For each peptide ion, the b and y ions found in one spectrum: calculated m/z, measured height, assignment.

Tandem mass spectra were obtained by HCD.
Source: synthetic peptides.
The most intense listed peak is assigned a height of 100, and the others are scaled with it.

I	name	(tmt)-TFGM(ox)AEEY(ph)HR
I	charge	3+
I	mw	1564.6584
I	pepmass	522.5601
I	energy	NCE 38
175.119; 39 <y1>
278.107; 7 <y3(2+)>
312.178; 10 <y2>
442.669; 6 <y6(2+)>
478.286; 14 <b2>
535.308; 100 <b3>
555.208; 19 <y3>
682.343; 23 <b4>
684.250; 34 <y4>
753.380; 10 <b5>
813.293; 11 <y5>
884.330; 15 <y6>
//

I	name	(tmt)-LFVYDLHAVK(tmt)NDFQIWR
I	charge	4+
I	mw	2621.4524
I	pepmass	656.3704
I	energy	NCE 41
175.119; 23 <y1>
343.254; 51 <b1>
361.198; 9 <y2>
474.282; 5 <y3>
490.323; 71 <b2>
548.305; 1 <y11(3+)>
559.316; 3 <b7(2+)>
589.391; 54 <b3>
594.834; 2 <b8(2+)>
602.341; 5 <y4>
625.357; 1 <b12(3+)>
668.372; 9 <y8(2+)>
717.906; 13 <y9(2+)>
749.409; 37 <y5>
752.454; 13 <b4>
753.425; 28 <y10(2+)>
821.954; 4 <y11(2+)>
864.436; 5 <y6>
867.481; 100 <b5>
878.496; 1 <y12(2+)>
978.479; 9 <y7>
980.565; 17 <b6>
1117.624; 1 <b7>
1335.737; 2 <y8>
1434.806; 1 <y9>
//

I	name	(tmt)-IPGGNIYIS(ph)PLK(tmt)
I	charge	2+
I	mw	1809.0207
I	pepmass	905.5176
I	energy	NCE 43
343.254; 100 <b1>
376.276; 69 <y1>
440.307; 2 <b2>
489.360; 7 <y2>
497.328; 2 <b3>
554.350; 4 <b4>
586.413; 62 <y3>
668.393; 24 <b5>
781.477; 15 <b6>
944.540; 9 <b7>
1057.624; 3 <b8>
//

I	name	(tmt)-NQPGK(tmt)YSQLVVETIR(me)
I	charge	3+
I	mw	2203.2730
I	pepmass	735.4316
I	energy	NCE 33
189.135; 92 <y1>
302.219; 7 <y2>
344.213; 31 <b1>
403.266; 35 <y3>
472.272; 62 <b2>
492.306; 41 <b5(2+)>
532.309; 8 <y4>
573.837; 32 <b6(2+)>
617.353; 35 <b7(2+)>
631.377; 21 <y5>
681.383; 61 <b8(2+)>
737.925; 74 <b9(2+)>
787.459; 87 <b10(2+)>
818.485; 5 <y12(2+)>
836.993; 28 <b11(2+)>
843.530; 15 <y7>
867.012; 100 <y13(2+)>
901.514; 54 <b12(2+)>
931.041; 34 <y14(2+)>
952.038; 39 <b13(2+)>
971.588; 9 <y8>
1008.580; 10 <b14(2+)>
1058.620; 11 <y9>
1221.684; 9 <y10>
//

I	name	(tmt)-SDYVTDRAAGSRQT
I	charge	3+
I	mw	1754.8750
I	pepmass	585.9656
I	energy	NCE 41
120.066; 14 <y1>
248.124; 4 <y2>
317.202; 10 <b1>
404.225; 2 <y3>
423.731; 57 <y8(2+)>
432.229; 100 <b2>
481.244; 5 <y9(2+)>
491.257; 4 <y4>
531.768; 3 <y10(2+)>
533.772; 18 <b7(2+)>
548.279; 25 <y5>
569.291; 4 <b8(2+)>
581.302; 3 <y11(2+)>
595.292; 72 <b3>
604.809; 6 <b9(2+)>
619.316; 25 <y6>
633.320; 11 <b10(2+)>
662.834; 37 <y12(2+)>
676.836; 16 <b11(2+)>
690.353; 24 <y7>
694.361; 28 <b4>
720.347; 3 <y13(2+)>
754.886; 6 <b12(2+)>
795.409; 6 <b5>
910.436; 15 <b6>
//

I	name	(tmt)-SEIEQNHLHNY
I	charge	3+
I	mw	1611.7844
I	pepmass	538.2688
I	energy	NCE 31
182.081; 19 <y1>
296.124; 19 <y2>
317.202; 3 <b1>
342.167; 6 <y5(2+)>
399.188; 3 <y6(2+)>
433.183; 22 <y3>
446.245; 85 <b2>
527.739; 1 <y8(2+)>
534.270; 100 <b7(2+)>
546.267; 12 <y4>
559.329; 80 <b3>
590.812; 61 <b8(2+)>
659.341; 66 <b9(2+)>
683.326; 12 <y5>
688.371; 64 <b4>
716.363; 23 <b10(2+)>
797.369; 11 <y6>
816.430; 25 <b5>
925.427; 3 <y7>
930.473; 41 <b6>
1054.470; 2 <y8>
1067.532; 14 <b7>
1180.616; 13 <b8>
//

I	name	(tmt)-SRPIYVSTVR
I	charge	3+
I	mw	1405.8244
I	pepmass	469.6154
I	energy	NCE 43
175.119; 100 <y1>
237.155; 14 <b2(2+)>
274.187; 7 <y2>
285.682; 4 <b3(2+)>
317.202; 10 <b1>
342.224; 9 <b4(2+)>
375.235; 9 <y3>
423.755; 25 <b5(2+)>
462.267; 46 <y4>
467.771; 1 <y8(2+)>
473.290; 24 <b6(2+)>
516.806; 29 <b7(2+)>
545.822; 5 <y9(2+)>
561.336; 37 <y5>
567.329; 10 <b8(2+)>
570.356; 2 <b3>
616.864; 4 <b9(2+)>
683.440; 2 <b4>
724.399; 37 <y6>
837.483; 7 <y7>
846.503; 4 <b5>
934.536; 23 <y8>
945.572; 2 <b6>
1032.604; 2 <b7>
//

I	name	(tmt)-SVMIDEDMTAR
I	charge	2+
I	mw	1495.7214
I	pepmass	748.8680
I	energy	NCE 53
175.119; 79 <y1>
246.156; 14 <y2>
317.202; 100 <b1>
347.204; 5 <y3>
416.271; 71 <b2>
478.244; 30 <y4>
547.311; 54 <b3>
593.271; 3 <y5>
660.395; 8 <b4>
722.314; 5 <y6>
775.422; 20 <b5>
837.341; 1 <y7>
904.465; 2 <b6>
1019.492; 3 <b7>
//

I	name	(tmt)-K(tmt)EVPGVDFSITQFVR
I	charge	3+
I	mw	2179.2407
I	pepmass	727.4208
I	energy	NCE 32
175.119; 13 <y1>
274.187; 1 <y2>
294.218; 4 <b1(2+)>
358.739; 69 <b2(2+)>
408.273; 100 <b3(2+)>
421.256; 2 <y3>
456.800; 6 <b4(2+)>
485.310; 18 <b5(2+)>
534.845; 19 <b6(2+)>
549.314; 4 <y4>
587.428; 2 <b1>
592.358; 56 <b7(2+)>
650.362; 14 <y5>
665.892; 13 <b8(2+)>
683.362; 16 <y12(2+)>
709.408; 19 <b9(2+)>
716.471; 9 <b2>
763.446; 8 <y6>
765.950; 7 <b10(2+)>
815.539; 18 <b3>
850.478; 16 <y7>
880.503; 6 <b12(2+)>
954.038; 5 <b13(2+)>
969.613; 1 <b5>
997.547; 24 <y8>
1003.572; 4 <b14(2+)>
1068.682; 1 <b6>
1112.573; 15 <y9>
1183.709; 1 <b7>
1268.663; 6 <y11>
1365.716; 40 <y12>
1464.785; 2 <y13>
//

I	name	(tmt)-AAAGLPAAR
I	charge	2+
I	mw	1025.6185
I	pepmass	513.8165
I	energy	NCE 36
175.119; 60 <y1>
246.156; 4 <y2>
301.207; 24 <b1>
317.193; 2 <y3>
372.244; 18 <b2>
414.246; 17 <y4>
443.282; 15 <b3>
500.303; 74 <b4>
527.330; 3 <y5>
584.352; 11 <y6>
613.387; 100 <b5>
655.389; 16 <y7>
710.440; 4 <b6>
726.426; 29 <y8>
781.477; 19 <b7>
852.514; 10 <b8>
//

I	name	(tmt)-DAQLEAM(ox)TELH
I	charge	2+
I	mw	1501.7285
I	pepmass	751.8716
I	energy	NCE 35
156.077; 100 <y1>
269.161; 22 <y2>
345.197; 10 <b1>
398.203; 4 <y3>
416.234; 6 <b2>
499.251; 4 <y4>
544.293; 24 <b3>
657.377; 19 <b4>
786.419; 30 <b5>
857.457; 26 <b6>
1004.492; 3 <b7>
1087.509; 1 <y9>
1105.540; 2 <b8>
1234.582; 5 <b9>
1347.666; 2 <b10>
//